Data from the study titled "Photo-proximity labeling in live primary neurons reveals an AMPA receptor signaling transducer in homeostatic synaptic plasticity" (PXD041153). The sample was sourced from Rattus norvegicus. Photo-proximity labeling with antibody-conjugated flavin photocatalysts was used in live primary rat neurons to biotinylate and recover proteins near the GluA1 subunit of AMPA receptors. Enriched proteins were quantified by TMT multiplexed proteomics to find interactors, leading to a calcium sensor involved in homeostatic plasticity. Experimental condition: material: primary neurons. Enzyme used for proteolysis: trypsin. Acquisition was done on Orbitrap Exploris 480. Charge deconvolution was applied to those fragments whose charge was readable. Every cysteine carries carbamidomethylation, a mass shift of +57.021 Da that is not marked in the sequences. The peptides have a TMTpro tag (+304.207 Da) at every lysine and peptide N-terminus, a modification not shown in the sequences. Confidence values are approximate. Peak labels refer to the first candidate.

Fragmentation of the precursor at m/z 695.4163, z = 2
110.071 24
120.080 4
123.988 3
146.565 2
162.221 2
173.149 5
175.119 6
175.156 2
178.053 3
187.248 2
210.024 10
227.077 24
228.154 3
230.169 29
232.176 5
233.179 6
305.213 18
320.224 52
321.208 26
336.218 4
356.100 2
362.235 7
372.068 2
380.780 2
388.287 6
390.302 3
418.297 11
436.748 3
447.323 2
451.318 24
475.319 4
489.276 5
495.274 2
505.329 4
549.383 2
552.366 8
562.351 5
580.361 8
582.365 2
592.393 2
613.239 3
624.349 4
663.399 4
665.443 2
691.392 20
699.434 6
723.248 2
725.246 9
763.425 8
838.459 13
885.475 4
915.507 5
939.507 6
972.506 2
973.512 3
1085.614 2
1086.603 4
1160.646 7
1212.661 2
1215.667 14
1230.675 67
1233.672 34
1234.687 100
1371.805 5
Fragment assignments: 120.08 = F immonium | 305.21 = cleaved tag | 362.24 = b_1 | 447.32 = a_2 | 451.32 = y_1 | 475.32 = b_2 | 552.37 = y_2 | 562.35 = b_3 | 663.40 = a_4 | 691.39 = b_4 | 699.43 = y_3 | 838.46 = b_5 | 915.51 = y_5 | 939.51 = b_6
Candidate: GLSEFTK
Est. probability: 99%
Modifications: only the fixed ones | Error: +1.4 ppm | Intensity explained: 19% | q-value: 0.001 | Protein: Premature ovarian failure 1B (Predicted) (Pof1b, A6IVA4) | Protein's organism: Rattus norvegicus